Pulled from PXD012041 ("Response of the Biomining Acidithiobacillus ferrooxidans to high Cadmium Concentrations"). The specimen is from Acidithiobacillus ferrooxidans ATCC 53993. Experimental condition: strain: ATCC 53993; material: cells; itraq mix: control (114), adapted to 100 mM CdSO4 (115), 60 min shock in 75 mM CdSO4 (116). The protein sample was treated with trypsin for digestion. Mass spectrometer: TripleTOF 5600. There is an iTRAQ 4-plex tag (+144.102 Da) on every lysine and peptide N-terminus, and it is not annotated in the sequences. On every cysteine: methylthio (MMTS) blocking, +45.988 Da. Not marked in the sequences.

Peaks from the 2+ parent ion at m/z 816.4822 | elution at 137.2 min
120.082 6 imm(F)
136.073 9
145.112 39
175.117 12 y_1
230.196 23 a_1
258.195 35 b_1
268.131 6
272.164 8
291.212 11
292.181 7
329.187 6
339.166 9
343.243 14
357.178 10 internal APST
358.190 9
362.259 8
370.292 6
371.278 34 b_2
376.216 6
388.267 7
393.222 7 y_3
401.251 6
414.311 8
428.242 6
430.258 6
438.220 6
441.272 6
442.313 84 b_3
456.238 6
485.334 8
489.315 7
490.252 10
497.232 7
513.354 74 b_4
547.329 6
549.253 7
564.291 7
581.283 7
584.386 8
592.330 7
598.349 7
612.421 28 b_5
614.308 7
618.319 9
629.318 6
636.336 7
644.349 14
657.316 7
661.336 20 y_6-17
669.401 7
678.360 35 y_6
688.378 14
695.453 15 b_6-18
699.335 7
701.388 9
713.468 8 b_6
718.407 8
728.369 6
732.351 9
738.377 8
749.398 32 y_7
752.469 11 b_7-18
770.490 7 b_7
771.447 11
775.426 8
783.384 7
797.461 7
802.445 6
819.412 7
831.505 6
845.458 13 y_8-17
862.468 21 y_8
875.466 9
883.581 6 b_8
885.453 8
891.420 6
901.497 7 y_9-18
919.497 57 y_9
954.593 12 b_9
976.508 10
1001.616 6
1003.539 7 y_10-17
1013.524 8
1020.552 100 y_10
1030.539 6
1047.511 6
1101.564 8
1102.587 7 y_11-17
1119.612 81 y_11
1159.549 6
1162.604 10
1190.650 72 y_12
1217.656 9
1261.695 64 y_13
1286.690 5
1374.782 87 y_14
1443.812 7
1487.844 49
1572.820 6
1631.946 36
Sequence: ILAAVTGLAPSTAFR
How sure: secure, 99%
Modifications: only the fixed ones; Formula: C72[13C]3H126N19[15N]O20; Calculated mass: 1630.9528 Da; Precursor mass error: -1.8 ppm; Bond coverage: 11 of 14; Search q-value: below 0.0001; Stretches of unproven order: P10-T12, A13-F14